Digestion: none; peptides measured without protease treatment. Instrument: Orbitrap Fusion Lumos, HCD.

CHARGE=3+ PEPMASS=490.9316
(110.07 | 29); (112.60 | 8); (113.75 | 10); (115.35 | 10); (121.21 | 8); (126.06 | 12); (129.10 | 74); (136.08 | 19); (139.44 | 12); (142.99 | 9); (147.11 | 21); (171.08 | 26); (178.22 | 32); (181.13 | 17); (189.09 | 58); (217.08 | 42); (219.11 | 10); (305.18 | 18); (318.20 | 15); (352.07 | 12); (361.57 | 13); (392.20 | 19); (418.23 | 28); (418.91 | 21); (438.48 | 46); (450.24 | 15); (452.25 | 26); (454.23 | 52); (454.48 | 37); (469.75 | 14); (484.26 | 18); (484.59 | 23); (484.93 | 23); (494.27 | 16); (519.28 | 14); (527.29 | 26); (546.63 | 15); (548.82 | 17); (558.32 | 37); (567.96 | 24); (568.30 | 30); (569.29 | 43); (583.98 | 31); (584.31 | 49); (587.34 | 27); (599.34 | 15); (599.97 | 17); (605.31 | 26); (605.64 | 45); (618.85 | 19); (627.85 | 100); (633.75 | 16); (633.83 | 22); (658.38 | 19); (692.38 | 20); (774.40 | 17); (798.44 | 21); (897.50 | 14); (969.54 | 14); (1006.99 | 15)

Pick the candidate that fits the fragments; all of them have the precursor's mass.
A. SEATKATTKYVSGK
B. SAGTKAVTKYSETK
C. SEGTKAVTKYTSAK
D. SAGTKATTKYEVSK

The answer is SEGTKAVTKYTSAK, option C.

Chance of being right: 99%
Fragment ions: y1-18 129.10 | Y immonium 136.08 | y1 147.11 | a2 189.09 | b2 217.08 | y3 305.18 | y12(3+) 418.91 | parent-18(3+) 484.93 | y10(2+) 548.82 | y5 569.29 | y11(2+) 599.34 | y12-18(2+) 618.85 | y12(2+) 627.85 | y13(2+) 692.38 | b8 774.40 | y7 798.44 | y8 897.50